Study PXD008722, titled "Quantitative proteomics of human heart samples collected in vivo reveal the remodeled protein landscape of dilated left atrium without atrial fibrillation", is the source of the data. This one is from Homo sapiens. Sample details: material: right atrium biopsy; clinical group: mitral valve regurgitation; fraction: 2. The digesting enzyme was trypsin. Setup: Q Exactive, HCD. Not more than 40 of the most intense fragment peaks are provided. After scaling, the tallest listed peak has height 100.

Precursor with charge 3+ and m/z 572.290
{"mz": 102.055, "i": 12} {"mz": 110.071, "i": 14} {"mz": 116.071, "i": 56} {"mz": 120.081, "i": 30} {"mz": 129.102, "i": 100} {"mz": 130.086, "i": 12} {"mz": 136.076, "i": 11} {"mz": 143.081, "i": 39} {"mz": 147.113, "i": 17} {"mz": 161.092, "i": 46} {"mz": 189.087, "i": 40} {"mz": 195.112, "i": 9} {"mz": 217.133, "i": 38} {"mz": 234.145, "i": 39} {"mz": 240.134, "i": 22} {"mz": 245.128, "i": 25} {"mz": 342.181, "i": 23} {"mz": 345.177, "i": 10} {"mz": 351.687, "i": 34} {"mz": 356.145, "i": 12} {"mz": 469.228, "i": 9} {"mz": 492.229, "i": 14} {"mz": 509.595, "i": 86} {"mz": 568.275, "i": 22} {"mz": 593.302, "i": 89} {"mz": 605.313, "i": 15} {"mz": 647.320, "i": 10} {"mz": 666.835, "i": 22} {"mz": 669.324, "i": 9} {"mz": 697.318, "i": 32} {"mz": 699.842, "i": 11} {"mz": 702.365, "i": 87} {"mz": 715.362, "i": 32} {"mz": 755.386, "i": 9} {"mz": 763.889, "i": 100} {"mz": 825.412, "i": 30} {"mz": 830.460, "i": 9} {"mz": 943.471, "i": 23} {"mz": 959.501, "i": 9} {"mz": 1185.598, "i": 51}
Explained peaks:
y1 +K	147.113
y2 +S	234.145
y4 +EE	492.229
y5 +L	605.313
y6 +P	702.365
y6^2	351.687
y7 +K	830.460
y8 +E	959.501
y10 +PE	1185.598
y10^2	593.302
y11^2 +F	666.835
y12^2 +P	715.362
y13^2 +P	763.889
y13^3	509.595
b2 +ST	189.087
y1-H2O	129.102
y1-NH3	130.086
y3-H2O	345.177
a2	161.092
PP internal	195.112
PF-CO internal	217.133
PF internal	245.128
PPF internal	342.181
PEE internal	356.145
PLEE internal	469.228
PPFPE internal	568.275
PPFPEE internal	697.318
Imm-E	102.055
Imm-F	120.081
Leading candidate: STPPFPEEKPLEESK
Confidence in the match: confident, 99%
Modified residues: none | Chemical formula: C77H119N17O27 | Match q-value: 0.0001 | Protein match: Cardiomyopathy-associated protein 5 (CMYA5, Q8N3K9) | Protein's organism: Homo sapiens | Precursor neutral mass: 1713.848 Da | Stretches of unproven order: S1-T2, P6-E7